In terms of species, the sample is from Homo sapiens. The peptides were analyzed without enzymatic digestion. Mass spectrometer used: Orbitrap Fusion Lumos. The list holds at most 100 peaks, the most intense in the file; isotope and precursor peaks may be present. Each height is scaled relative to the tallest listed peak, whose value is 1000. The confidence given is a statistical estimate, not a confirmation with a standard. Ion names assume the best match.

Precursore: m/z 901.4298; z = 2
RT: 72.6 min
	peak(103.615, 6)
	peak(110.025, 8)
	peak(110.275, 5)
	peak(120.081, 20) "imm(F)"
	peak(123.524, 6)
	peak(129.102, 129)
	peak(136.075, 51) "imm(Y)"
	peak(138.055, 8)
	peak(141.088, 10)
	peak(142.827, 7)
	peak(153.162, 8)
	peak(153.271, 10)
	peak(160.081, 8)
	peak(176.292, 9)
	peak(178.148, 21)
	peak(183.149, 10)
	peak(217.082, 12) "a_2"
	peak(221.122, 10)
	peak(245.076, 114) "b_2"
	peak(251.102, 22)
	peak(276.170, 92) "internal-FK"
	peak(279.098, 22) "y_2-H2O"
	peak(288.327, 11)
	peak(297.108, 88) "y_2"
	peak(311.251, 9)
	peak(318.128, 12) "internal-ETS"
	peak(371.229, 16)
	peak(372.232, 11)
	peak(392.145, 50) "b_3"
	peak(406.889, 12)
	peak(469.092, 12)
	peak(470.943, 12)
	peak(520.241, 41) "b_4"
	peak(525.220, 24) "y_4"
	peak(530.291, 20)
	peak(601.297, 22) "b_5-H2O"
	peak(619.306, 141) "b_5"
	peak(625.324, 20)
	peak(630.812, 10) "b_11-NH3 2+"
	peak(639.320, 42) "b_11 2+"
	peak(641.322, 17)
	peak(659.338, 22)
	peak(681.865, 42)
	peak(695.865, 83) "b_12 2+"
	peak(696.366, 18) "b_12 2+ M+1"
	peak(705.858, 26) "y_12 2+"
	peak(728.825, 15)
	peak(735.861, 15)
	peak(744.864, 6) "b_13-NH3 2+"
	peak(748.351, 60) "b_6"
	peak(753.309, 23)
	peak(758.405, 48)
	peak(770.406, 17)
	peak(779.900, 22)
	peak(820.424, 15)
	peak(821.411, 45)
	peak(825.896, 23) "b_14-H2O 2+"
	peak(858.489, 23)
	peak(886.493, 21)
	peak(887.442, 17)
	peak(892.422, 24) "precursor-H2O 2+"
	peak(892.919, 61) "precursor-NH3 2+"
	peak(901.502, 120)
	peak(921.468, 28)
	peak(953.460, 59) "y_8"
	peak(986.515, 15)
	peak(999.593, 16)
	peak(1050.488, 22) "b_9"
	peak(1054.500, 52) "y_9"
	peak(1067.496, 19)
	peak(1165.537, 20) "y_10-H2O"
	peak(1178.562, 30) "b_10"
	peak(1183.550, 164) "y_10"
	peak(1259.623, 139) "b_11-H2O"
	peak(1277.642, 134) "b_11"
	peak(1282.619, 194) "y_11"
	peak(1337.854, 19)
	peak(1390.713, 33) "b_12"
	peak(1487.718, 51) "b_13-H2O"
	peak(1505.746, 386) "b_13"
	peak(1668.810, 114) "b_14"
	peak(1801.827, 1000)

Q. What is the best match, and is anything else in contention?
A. DEFKVETSNKVLDYD (confidence 0.99)

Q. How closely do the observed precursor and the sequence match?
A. The m/z should be 901.4282 in theory, so the error is +1.8 ppm.

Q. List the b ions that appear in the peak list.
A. b2, b3, b4, b5, b6, b9, b10, b11, b12, b13 and b14.

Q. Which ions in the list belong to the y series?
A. y2, y4, y8, y9, y10, y11 and y12.